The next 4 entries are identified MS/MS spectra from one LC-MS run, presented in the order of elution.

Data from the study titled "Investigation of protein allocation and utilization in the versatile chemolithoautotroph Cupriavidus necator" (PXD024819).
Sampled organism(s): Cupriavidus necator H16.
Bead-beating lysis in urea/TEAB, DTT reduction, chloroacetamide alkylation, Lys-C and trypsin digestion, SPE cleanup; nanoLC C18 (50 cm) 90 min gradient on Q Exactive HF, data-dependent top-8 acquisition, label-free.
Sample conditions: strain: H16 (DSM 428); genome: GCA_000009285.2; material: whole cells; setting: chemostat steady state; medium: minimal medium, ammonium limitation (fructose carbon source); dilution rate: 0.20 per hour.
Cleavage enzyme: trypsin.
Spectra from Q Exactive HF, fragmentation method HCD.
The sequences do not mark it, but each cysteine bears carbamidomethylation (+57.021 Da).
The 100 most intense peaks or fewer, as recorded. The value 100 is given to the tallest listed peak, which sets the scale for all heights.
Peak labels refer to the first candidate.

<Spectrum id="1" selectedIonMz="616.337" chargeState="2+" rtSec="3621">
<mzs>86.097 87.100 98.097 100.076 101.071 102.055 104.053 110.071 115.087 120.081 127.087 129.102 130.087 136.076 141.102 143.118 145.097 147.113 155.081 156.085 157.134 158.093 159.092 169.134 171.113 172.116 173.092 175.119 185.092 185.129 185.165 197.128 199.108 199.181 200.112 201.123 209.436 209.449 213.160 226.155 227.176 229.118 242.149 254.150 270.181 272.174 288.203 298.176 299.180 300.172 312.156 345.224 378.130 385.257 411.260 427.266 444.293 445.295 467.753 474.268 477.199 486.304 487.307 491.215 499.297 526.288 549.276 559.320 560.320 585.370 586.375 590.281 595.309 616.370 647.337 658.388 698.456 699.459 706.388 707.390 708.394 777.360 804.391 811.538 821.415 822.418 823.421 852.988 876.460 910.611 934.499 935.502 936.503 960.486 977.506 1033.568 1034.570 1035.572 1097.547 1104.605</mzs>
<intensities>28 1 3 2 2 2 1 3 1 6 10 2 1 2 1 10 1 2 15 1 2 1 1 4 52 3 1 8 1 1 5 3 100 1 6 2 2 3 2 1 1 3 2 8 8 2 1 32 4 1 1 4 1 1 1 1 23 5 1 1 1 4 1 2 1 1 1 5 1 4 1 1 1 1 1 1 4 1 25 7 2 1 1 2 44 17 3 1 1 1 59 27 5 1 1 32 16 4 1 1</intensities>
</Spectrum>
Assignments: y1 +R = 175.119; y2 +L = 288.203; y3 +G = 345.224; y4 +V = 444.293; y5 +D = 559.320; y6 +F = 706.388; y7 +D = 821.415; y8 +I = 934.499; y8++ = 467.753; y9 +V = 1033.568; y10 +A = 1104.605; b2 +(+26)-TA = 199.108; b3 +V = 298.176; b4 +I = 411.260; b5 +D = 526.288; y1-NH3 = 158.093; y4-NH3 = 427.266; y7-NH3 = 804.391; a1 = 100.076; a2 = 171.113; a3 = 270.181; internal VI-CO = 185.165; internal ID-CO = 201.123; internal VI = 213.160; internal ID = 229.118; internal DFD = 378.130; internal DFDV = 477.199; internal IDFD = 491.215; immonium L/I = 86.097; immonium F = 120.081; immonium L/I M+1 = 87.100; a2 M+1 = 172.116; b2 M+1 = 200.112; b3 M+1 = 299.180; y4 M+1 = 445.295; y5 M+1 = 560.320; y6 M+1 = 707.390; y6 M+2 = 708.394; y7 M+1 = 822.418; y7 M+2 = 823.421; y8 M+1 = 935.502; y8 M+2 = 936.503; y9 M+1 = 1034.570; y9 M+2 = 1035.572
Ranking:
1. (+26)-TAVIDFDVGLR, probability 85%
Intensity explained: 82%; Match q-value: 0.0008; Source protein: Septum site-determining protein MinD (minD, Q0KFI4); Protein positions: 34-44

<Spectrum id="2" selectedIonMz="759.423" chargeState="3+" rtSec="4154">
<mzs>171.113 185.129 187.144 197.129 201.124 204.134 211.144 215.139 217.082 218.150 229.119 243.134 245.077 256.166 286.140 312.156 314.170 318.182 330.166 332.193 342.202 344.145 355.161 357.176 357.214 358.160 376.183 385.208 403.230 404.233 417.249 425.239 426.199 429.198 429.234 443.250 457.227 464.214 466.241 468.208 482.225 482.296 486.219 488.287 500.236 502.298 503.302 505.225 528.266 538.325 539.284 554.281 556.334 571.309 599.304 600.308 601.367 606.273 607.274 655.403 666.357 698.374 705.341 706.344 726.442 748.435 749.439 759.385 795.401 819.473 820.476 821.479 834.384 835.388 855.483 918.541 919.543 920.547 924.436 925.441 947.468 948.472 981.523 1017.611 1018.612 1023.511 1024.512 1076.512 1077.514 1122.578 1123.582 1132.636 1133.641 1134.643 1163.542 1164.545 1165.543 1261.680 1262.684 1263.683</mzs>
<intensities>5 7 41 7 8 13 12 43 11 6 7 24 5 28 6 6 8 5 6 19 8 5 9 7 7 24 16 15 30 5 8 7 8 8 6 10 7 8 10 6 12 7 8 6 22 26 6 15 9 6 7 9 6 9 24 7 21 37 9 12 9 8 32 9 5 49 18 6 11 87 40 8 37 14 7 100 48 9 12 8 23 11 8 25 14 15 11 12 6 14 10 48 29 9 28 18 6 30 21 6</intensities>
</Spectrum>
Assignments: y4 = 466.241; y6 +SI = 666.357; y7 +E = 795.401; y8 +E = 924.436; y9 +V = 1023.511; y10 +V = 1122.578; b2 +TL = 215.139; b2-H2O = 197.129; b5-H2O = 482.296; a2 = 187.144; y8 M+1 = 925.441; y9 M+1 = 1024.512; y10 M+1 = 1123.582
Ranking:
1. TLTALLPEQAIVVEESISFGR via the M+3 peak, probability 90%
Molecular formula: C102H169N25O33; Intensity explained: 12%; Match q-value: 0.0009; Source protein: Acetolactate synthase large subunit (H16_B0589, Q0K3N8); Protein positions: 346-366

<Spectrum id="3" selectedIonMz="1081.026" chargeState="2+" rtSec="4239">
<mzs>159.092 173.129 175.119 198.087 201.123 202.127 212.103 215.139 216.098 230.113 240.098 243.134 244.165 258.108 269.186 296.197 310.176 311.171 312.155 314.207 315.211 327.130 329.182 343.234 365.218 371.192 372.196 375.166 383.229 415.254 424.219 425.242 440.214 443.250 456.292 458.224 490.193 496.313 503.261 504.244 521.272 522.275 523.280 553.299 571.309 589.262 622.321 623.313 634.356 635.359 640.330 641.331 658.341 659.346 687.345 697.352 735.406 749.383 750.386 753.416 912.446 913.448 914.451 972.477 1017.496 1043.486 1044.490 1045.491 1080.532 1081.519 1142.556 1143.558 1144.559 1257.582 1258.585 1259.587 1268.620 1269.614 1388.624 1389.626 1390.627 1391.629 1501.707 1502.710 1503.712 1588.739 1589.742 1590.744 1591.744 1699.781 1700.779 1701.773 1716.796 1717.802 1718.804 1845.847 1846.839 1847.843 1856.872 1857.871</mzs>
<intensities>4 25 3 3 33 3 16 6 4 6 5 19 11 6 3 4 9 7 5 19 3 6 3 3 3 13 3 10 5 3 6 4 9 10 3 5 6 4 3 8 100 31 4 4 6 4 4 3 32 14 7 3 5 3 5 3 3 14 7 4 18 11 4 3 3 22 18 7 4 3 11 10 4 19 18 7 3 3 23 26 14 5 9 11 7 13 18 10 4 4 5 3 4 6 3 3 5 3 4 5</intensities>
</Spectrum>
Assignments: y2 +YK = 310.176; y3 +N = 424.219; y4 +P = 521.272; y5 +L = 634.356; y6 +D = 749.383; y7 +Y = 912.446; y8 +M = 1043.486; y9 +V = 1142.556; y10 +D = 1257.582; y11 +M = 1388.624; y12 +L = 1501.707; y13 +S = 1588.739; y14 +Q = 1716.796; y15 +E = 1845.847; b2 +SI = 201.123; b3 +L = 314.207; b4 +E = 443.250; b5 +Q = 571.309; b6 +S = 658.341; b9 +LMD = 1017.496; y4-H2O = 503.261; y4-NH3 = 504.244; y14-NH3 = 1699.781; b3-H2O = 296.197; b4-H2O = 425.242; b5-H2O = 553.299; b6-H2O = 640.330; b7-H2O = 753.416; a2 = 173.129; a4 = 415.254; internal QS-H2O = 198.087; internal PN = 212.103; internal LE-CO = 215.139; internal QS = 216.098; internal EQ-CO = 230.113; internal EQ-H2O = 240.098; internal LE = 243.134; internal EQ = 258.108; internal QSL-H2O = 311.171; internal QSL = 329.182; internal LEQ = 371.192; internal PNY = 375.166; internal DLPN = 440.214; internal LEQS = 458.224; b2 M+1 = 202.127; b3 M+1 = 315.211; internal LEQ M+1 = 372.196; y4 M+1 = 522.275; y4 M+2 = 523.280; y5 M+1 = 635.359; b6-H2O M+1 = 641.331; b6 M+1 = 659.346; y6 M+1 = 750.386; y7 M+1 = 913.448; y7 M+2 = 914.451; y8 M+1 = 1044.490; y8 M+2 = 1045.491; y9 M+1 = 1143.558; y9 M+2 = 1144.559; y10 M+1 = 1258.585; y10 M+2 = 1259.587; y11 M+1 = 1389.626; y11 M+2 = 1390.627; y11 M+3 = 1391.629; y12 M+1 = 1502.710; y12 M+2 = 1503.712; y13 M+1 = 1589.742; y13 M+2 = 1590.744; y13 M+3 = 1591.744; y14-NH3 M+1 = 1700.779; y14-NH3 M+2 = 1701.773; y14 M+1 = 1717.802; y14 M+2 = 1718.804; y15 M+1 = 1846.839; y15 M+2 = 1847.843
Ranking:
1. SILEQSLMDVMYDLPNYK via the M+2 peak, probability 99%
Molecular formula: C96H151N21O31S2; Intensity explained: 89%; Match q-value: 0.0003; Source protein: ATP-dependent Clp protease ATP-binding subunit ClpX (clpX, Q0KBK3); Protein positions: 375-392

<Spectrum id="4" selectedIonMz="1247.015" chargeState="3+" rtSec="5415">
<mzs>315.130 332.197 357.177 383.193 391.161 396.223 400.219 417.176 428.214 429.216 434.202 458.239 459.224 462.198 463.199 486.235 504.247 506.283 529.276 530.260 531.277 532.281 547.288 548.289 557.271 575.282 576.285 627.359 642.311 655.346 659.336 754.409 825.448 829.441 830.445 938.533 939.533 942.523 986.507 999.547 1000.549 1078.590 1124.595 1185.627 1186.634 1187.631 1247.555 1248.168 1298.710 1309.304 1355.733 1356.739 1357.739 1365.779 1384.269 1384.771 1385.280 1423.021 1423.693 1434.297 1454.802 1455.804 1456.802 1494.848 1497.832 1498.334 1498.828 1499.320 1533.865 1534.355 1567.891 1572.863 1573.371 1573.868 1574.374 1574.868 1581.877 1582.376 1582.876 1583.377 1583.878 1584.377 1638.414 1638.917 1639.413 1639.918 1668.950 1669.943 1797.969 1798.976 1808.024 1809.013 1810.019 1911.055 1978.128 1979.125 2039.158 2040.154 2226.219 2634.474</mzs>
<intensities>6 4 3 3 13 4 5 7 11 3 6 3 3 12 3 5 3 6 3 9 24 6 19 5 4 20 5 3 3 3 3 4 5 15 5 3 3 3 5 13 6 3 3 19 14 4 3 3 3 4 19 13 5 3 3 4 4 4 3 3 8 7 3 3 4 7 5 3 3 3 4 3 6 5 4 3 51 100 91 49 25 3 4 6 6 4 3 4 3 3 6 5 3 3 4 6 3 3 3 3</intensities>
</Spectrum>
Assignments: y5 = 531.277; y6 +Q = 659.336; y8 +GL = 829.441; y9 +I = 942.523; y10 +G = 999.547; y11 +W = 1185.627; y12 +I = 1298.710; y13 +G = 1355.733; y14 +V = 1454.802; y15 +L = 1567.891; y17 +ET = 1797.969; y18 +L = 1911.055; y19 +K = 2039.158; y27++ = 1384.269; y30++ +GAV = 1497.832; y32++ +PA = 1581.877; y33++ +L = 1638.414; b4 = 391.161; b5 +A = 462.198; b6 +L = 575.282; y6-NH3 = 642.311; y7-H2O = 754.409; y32-H2O++ = 1572.863; b6-H2O = 557.271; a5 = 434.202; a6 = 547.288; internal AGDA = 315.130; internal GDAL = 357.177; internal GLQP = 396.223; b5 M+1 = 463.199; y5 M+1 = 532.281; a6 M+1 = 548.289; b6 M+1 = 576.285; y8 M+1 = 830.445; y10 M+1 = 1000.549; y11 M+1 = 1186.634; y11 M+2 = 1187.631; y13 M+1 = 1356.739; y13 M+2 = 1357.739; y27++ M+1 = 1384.771; y27++ M+2 = 1385.280; y14 M+1 = 1455.804; y14 M+2 = 1456.802; y30++ M+1 = 1498.334; y30++ M+2 = 1498.828; y30++ M+3 = 1499.320; y32-H2O++ M+1 = 1573.371; y32-H2O++ M+2 = 1573.868; y32-H2O++ M+3 = 1574.374; y32++ M+1 = 1582.376; y32++ M+2 = 1582.876; y32++ M+3 = 1583.377; y33++ M+1 = 1638.917; y33++ M+2 = 1639.413; y33++ M+3 = 1639.918; y17 M+1 = 1798.976; y19 M+1 = 2040.154
Ranking:
1. FAGDALPAGAVSTAVALADKLETLVGIWGIGLQPTGEK via the M+2 peak, probability 99%
Molecular formula: C170H274N42O52; Intensity explained: 77%; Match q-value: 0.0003; Source protein: Glycine--tRNA ligase beta subunit (glyS, Q0KEA0); Protein positions: 456-493